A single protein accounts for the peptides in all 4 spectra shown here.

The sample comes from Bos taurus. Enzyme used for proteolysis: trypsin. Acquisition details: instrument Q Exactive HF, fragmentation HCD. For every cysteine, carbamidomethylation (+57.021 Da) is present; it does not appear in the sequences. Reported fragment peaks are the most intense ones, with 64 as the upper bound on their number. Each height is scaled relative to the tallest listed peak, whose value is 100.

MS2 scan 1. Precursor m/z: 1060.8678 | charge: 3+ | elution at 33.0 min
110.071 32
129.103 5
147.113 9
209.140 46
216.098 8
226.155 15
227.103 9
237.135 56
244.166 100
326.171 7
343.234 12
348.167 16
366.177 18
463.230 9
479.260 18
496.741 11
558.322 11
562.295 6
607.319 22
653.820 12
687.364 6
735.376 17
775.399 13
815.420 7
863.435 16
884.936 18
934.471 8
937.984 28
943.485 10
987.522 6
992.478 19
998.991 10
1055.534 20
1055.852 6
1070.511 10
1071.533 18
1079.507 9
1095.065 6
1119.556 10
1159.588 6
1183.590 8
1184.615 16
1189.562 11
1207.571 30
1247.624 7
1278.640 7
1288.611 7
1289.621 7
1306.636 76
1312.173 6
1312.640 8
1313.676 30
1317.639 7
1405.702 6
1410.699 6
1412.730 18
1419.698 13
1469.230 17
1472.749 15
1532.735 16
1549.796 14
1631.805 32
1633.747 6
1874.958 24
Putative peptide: HVELQQQESQVPEVHVELQQQESQVPK (99%)
Assigned peaks: 110.071 = imm(H) | 129.103 = y1-H2O | 147.113 = y1 | 209.140 = a2 | 216.098 = internal SQ | 226.155 = y2-H2O | 227.103 = internal PE | 237.135 = b2 | 244.166 = y2 | 326.171 = internal VPE | 343.234 = y3 | 348.167 = b3-H2O | 366.177 = b3 | 463.230 = internal PEVH | 479.260 = b4 | 496.741 = b8²⁺ | 558.322 = y5 | 562.295 = internal PEVHV | 607.319 = b5 | 653.820 = b11²⁺ | 687.364 = y6 | 735.376 = b6 | 775.399 = y13²⁺ | 815.420 = y7 | 863.435 = b7 | 884.936 = b15²⁺ | 934.471 = b16²⁺ | 937.984 = y16²⁺ | 943.485 = y8 | 987.522 = y17²⁺ | 992.478 = b8 | 998.991 = b17²⁺ | 1055.534 = b18²⁺ | 1071.533 = y9 | 1079.507 = b9 | 1095.065 = y19²⁺ | 1119.556 = b19²⁺ | 1159.588 = y20²⁺ | 1183.590 = b20²⁺ | 1184.615 = y10 | 1189.562 = b10-H2O | 1207.571 = b10 | 1247.624 = b21²⁺ | 1278.640 = y22-H2O²⁺ | 1288.611 = b11-H2O | 1289.621 = b11-NH3 | 1306.636 = b11 | 1313.676 = y11 | 1410.699 = b24-H2O²⁺ | 1412.730 = y12 | 1419.698 = b24²⁺ | 1469.230 = b25²⁺ | 1472.749 = y25²⁺ | 1532.735 = b13 | 1549.796 = y13 | 1631.805 = b14 | 1874.958 = y16

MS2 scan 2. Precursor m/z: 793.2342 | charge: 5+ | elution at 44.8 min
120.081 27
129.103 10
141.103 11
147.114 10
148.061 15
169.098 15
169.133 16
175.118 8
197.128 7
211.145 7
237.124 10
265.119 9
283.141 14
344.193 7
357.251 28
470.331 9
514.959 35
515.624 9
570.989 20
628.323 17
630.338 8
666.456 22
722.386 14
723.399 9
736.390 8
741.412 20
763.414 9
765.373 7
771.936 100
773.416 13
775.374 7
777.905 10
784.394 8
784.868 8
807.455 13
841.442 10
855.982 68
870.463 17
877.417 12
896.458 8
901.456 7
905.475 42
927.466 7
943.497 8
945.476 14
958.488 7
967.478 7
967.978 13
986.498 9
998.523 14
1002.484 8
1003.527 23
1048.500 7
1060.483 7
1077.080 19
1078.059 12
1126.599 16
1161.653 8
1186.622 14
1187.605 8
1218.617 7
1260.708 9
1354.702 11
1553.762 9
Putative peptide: KEEQLLEQQEGQLKQPVFVPAPGQVQETHPVLPLK (99%)
Assigned peaks: 120.081 = imm(F) | 129.103 = y1-H2O | 141.103 = internal PA-CO | 147.114 = y1 | 169.098 = internal PA | 169.133 = internal PV-CO | 197.128 = internal PV | 211.145 = internal LP | 283.141 = internal PGQ | 357.251 = y3 | 470.331 = y4 | 514.959 = y14³⁺ | 570.989 = y16³⁺ | 628.323 = b5 | 666.456 = y6 | 723.399 = y13²⁺ | 741.412 = b6 | 763.414 = y14-NH3²⁺ | 771.936 = y14²⁺ | 807.455 = y15²⁺ | 841.442 = b14²⁺ | 855.982 = y16²⁺ | 870.463 = b7 | 896.458 = b15-H2O²⁺ | 905.475 = b15²⁺ | 945.476 = b16-NH3²⁺ | 998.523 = b8 | 1003.527 = b17²⁺ | 1077.080 = b18²⁺ | 1126.599 = b19²⁺ | 1161.653 = y10 | 1260.708 = y11 | 1553.762 = b13

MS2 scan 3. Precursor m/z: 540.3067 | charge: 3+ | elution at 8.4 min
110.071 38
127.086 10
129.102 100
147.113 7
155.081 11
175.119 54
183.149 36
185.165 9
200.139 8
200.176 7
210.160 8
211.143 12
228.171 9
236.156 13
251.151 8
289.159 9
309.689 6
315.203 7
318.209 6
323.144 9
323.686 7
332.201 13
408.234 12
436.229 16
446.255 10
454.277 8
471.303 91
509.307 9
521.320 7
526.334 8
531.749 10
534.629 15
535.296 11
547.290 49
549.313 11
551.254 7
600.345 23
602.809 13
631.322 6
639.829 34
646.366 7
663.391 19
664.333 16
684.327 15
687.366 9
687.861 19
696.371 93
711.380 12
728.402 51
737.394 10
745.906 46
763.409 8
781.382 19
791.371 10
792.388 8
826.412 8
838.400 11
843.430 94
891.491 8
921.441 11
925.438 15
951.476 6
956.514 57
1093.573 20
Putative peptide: KVLGQHLDQEPAKR (99%)
Assigned peaks: 110.071 = imm(H) | 175.119 = y1 | 200.139 = internal AK | 200.176 = a2 | 210.160 = b2-H2O | 211.143 = b2-NH3 | 228.171 = b2 | 236.156 = y4²⁺ | 251.151 = internal HL | 323.144 = internal GQH | 323.686 = b6-NH3²⁺ | 332.201 = b6²⁺ | 436.229 = internal LGQH | 446.255 = b8²⁺ | 454.277 = y4-NH3 | 471.303 = y4 | 509.307 = b5-NH3 | 526.334 = b5 | 534.629 = p-NH3³⁺ | 547.290 = y9²⁺ | 600.345 = y5 | 602.809 = y10-NH3²⁺ | 631.322 = y11-NH3²⁺ | 639.829 = y11²⁺ | 646.366 = b6-NH3 | 663.391 = b6 | 687.366 = y12-H2O²⁺ | 687.861 = y12-NH3²⁺ | 696.371 = y12²⁺ | 711.380 = y6-NH3 | 728.402 = y6 | 737.394 = y13-NH3²⁺ | 745.906 = y13²⁺ | 843.430 = y7 | 956.514 = y8 | 1093.573 = y9

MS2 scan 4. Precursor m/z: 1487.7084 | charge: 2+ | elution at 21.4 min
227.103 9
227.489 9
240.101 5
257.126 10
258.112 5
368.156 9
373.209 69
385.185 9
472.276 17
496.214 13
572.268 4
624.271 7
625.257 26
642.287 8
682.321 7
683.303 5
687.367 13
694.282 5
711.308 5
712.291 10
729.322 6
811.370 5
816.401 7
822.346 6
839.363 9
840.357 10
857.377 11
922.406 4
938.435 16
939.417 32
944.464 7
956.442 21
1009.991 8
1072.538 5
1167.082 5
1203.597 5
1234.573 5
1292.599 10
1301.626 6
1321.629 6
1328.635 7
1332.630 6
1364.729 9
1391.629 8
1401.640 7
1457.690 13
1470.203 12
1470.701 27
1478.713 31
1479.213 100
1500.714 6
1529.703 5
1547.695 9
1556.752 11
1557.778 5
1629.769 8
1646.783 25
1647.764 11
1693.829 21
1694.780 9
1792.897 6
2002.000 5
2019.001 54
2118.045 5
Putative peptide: QQQQESQVPEVHVEQQQQESQVPEK (99%)
Assigned peaks: 227.103 = internal PE | 240.101 = b2-NH3 | 257.126 = b2 | 368.156 = b3-NH3 | 373.209 = y3 | 385.185 = b3 | 472.276 = y4 | 496.214 = b4-NH3 | 624.271 = b5-H2O | 625.257 = b5-NH3 | 642.287 = b5 | 687.367 = y6 | 711.308 = b6-H2O | 712.291 = b6-NH3 | 729.322 = b6 | 816.401 = y7 | 839.363 = b7-H2O | 840.357 = b7-NH3 | 857.377 = b7 | 938.435 = b8-H2O | 939.417 = b8-NH3 | 944.464 = y8 | 956.442 = b8 | 1009.991 = y17²⁺ | 1072.538 = y9 | 1167.082 = y20²⁺ | 1292.599 = b22-H2O²⁺ | 1301.626 = b22²⁺ | 1328.635 = y11 | 1401.640 = b12-NH3 | 1457.690 = y12 | 1478.713 = p-H2O²⁺ | 1479.213 = p-NH3²⁺ | 1500.714 = b13-NH3 | 1556.752 = y13 | 1629.769 = b14-NH3 | 1646.783 = b14 | 1693.829 = y14 | 1792.897 = y15 | 2019.001 = y17 | 2118.045 = y18

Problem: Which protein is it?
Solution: Involucrin (IVL, A0ABI0P6Q9).

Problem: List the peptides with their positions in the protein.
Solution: QQQQESQVPEVHVEQQQQESQVPEK (244-268), HVELQQQESQVPEVHVELQQQESQVPK (269-295), KVLGQHLDQEPAKR (350-363), KEEQLLEQQEGQLKQPVFVPAPGQVQETHPVLPLK (370-404).

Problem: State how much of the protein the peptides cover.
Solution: 101 of 422 amino acid residues (24%).